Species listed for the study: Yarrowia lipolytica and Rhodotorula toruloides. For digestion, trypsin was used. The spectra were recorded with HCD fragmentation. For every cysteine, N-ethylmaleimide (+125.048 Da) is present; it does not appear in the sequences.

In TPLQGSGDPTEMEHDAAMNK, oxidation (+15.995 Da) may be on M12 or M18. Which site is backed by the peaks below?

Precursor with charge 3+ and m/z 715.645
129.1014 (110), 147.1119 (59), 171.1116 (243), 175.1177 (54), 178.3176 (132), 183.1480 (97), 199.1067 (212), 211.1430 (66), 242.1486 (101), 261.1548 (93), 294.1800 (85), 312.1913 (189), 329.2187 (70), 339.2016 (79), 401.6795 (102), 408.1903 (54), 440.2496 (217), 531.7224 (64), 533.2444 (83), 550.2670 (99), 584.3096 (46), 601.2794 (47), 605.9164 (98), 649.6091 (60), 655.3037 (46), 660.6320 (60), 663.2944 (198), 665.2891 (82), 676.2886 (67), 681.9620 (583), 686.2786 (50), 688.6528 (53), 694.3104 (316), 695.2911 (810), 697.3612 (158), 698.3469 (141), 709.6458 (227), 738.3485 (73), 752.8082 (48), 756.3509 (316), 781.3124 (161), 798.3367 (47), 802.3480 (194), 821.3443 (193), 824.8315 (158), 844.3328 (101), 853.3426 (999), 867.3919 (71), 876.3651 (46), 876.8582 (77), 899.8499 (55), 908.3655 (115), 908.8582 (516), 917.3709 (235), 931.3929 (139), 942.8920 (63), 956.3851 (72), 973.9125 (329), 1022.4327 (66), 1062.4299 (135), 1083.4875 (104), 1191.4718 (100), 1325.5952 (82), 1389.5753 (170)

Modification site M18, peptide TPLQGSGDPTEMEHDAAM(+15.99)NK. M18 accounts for y7(2+) at 401.6795, y7 at 802.3480 and y8 at 931.3929, which M12 cannot do.

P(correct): 99%
Fragment annotation: 853.3426 [y16(2+)] | 695.2911 [y12(2+)] | 681.9620 [y19(3+)] | 908.8582 [y17-NH3(2+)] | 973.9125 [y18(2+)] | 694.3104 [prec-CH4SO(3+)] | 756.3509 [b8] | 171.1116 [a2] | 917.3709 [y17(2+)] | 709.6458 [prec-H2O(3+)] | 440.2496 [b4] | 199.1067 [b2] | 663.2944 [y12-CH4SO(2+)] | 802.3480 [y7] | 821.3443 [y16-CH4SO(2+)] | 312.1913 [b3] | 1389.5753 [y12] | 781.3124 [y14(2+)] | 824.8315 [y15(2+)] | 931.3929 [y8] | 1062.4299 [y9] | 908.3655 [y17-H2O(2+)] | 129.1014 [y1-H2O] | 1083.4875 [b11] | 401.6795 [y7(2+)] | 242.1486 [internal LQ] | 844.3328 [y16-H2O(2+)] | 1191.4718 [y10] | 550.2670 [y5] | 183.1480 [internal PL-CO] | 261.1548 [y2] | 294.1800 [b3-H2O] | 533.2444 [y5-NH3] | 665.2891 [y6] | 339.2016 [internal PLQ] | 738.3485 [b8-H2O] | 867.3919 [y8-CH4SO] | 1022.4327 [y19(2+)] | 211.1430 [internal PL] | 531.7224 [y9(2+)] | 942.8920 [b18(2+)] | 649.6091 [y18(3+)] | 147.1119 [y1] | 408.1903 [y3] | 686.2786 [y12-H2O(2+)] | 752.8082 [y13(2+)] | 798.3367 [b15(2+)] | 584.3096 [b6]